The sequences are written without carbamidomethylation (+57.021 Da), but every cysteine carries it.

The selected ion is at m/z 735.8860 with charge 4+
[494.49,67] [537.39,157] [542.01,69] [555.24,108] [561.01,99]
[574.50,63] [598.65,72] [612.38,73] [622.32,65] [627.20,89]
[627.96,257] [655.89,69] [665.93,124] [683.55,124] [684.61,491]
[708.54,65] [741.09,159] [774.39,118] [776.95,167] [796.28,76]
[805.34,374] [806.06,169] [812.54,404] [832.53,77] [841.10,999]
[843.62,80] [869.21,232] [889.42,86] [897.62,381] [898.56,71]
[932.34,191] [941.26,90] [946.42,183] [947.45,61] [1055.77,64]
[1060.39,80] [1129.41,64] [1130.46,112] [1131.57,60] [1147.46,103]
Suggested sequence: unassigned

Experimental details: The study covers Mus musculus and Rattus norvegicus. Recorded for this sample: material: brain membrane fraction; treatment: affinity purification with anti-GBRA1; method: Orbitrap Elite, CID top10. The protein sample was treated with trypsin for digestion. MS2 resolution: low (0.5 m/z tolerance).